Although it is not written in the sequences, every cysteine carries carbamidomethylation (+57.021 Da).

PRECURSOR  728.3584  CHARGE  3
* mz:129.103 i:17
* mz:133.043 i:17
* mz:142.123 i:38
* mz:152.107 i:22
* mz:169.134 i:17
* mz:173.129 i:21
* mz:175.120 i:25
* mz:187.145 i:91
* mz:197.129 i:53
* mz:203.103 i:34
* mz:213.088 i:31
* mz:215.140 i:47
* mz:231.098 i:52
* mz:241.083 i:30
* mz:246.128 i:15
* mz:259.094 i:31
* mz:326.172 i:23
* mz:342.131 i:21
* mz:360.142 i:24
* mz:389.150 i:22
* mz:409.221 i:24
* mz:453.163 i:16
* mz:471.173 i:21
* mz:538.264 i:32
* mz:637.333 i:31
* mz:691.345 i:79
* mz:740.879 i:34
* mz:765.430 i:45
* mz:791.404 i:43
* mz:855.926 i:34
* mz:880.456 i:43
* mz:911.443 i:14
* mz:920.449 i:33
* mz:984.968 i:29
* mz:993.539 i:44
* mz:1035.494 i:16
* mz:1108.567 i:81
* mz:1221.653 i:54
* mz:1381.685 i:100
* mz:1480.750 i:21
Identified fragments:
- 133.04: imm. C(cam)
- 175.12: y1
- 187.15: a2
- 197.13: b2-H2O
- 203.10: int. TE-CO
- 213.09: int. TE-H2O
- 215.14: b2
- 231.10: int. TE
- 241.08: int. EE-H2O
- 259.09: int. EE
- 326.17: b3-H2O
- 342.13: int. TEE-H2O
- 360.14: int. TEE
- 389.15: int. CLD
- 409.22: y3
- 538.26: y4
- 637.33: y5
- 691.35: y11^2
- 740.88: y12^2
- 765.43: y6
- 791.40: y13^2
- 855.93: y14^2
- 880.46: y7
- 911.44: y15-H2O^2
- 920.45: y15^2
- 984.97: y16^2
- 993.54: y8
- 1035.49: y17^2
- 1108.57: y9
- 1221.65: y10
- 1381.69: y11
- 1480.75: y12
Matches:
* LTEEETVCLDLDKVEAYR	99%
Modified residues: only the fixed ones | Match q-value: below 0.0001 | Organism: Homo sapiens

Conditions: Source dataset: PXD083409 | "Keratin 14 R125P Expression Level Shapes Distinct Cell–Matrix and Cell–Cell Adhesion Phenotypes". The material is from Homo sapiens. Conditions of this sample: material: integrin adhesion complexes from keratinocytes; time: 72 h culture; extract: DTBP-crosslinked integrin adhesion complex isolation, in-gel trypsin digestion. Proteolysis was carried out with trypsin. Instrument used: Q Exactive HF.